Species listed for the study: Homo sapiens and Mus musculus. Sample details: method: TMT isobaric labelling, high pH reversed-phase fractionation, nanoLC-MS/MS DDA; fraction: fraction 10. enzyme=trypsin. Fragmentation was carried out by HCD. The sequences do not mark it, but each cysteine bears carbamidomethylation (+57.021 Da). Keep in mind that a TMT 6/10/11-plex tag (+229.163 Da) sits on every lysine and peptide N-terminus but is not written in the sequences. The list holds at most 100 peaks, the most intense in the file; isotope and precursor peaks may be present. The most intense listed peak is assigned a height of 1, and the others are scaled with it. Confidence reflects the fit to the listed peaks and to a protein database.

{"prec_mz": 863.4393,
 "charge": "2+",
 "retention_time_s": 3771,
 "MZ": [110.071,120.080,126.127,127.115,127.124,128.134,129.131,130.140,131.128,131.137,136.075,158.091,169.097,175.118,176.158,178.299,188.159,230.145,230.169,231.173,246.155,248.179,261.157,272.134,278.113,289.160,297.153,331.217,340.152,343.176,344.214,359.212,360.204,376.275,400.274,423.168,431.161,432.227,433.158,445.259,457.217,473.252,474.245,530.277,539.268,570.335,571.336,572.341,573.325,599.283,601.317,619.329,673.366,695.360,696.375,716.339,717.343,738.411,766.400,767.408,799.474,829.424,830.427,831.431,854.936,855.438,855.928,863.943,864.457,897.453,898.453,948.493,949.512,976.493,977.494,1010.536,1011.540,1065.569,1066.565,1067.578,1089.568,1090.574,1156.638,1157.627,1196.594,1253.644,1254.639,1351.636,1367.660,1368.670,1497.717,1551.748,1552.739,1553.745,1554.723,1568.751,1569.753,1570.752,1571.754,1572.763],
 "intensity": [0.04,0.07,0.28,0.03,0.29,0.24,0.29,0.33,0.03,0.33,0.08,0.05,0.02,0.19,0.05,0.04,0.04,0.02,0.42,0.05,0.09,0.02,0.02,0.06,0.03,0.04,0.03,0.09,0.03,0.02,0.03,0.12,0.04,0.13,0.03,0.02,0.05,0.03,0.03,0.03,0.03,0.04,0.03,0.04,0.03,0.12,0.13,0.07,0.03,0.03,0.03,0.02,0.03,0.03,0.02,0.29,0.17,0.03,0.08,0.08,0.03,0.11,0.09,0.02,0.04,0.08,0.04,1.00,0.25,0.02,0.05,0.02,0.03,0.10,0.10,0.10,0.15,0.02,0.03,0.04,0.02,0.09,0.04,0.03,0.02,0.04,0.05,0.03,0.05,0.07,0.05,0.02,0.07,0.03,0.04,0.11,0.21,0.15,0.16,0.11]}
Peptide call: ENGADIFLYNANR (prob. 99%)
Mods: only the fixed ones
Monoisotopic mass: 1724.8685 Da
Precursor mass error: -2.6 ppm
Matched intensity: 52%
Backbone bonds with an ion: 12 of 12
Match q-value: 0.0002
Ions assigned:
175.118,y1
289.160,y2
360.204,y3
474.245,y4
897.453,y7
1010.536,y8
1196.594,y10
1253.644,y11
1367.660,y12
359.212,b1
473.252,b2
530.277,b3
601.317,b4
716.339,b5
829.424,b6
976.493,b7
1089.568,b8
1551.748,b12
158.091,y1-NH3
272.134,y2-NH3
343.176,y3-NH3
457.217,y4-NH3
331.217,a1
445.259,a2
948.493,a7
854.936,parent-NH3 2+
120.080,immonium F
136.075,immonium Y
230.169,whole tag
126.127,reporter ion
127.124,reporter ion
128.134,reporter ion
129.131,reporter ion
130.140,reporter ion
131.137,reporter ion
231.173,whole tag isotope
717.343,b5 isotope
830.427,b6 isotope
831.431,b6 2nd isotope
855.438,parent-NH3 2+ isotope
977.494,b7 isotope
1254.639,y11 isotope
1368.670,y12 isotope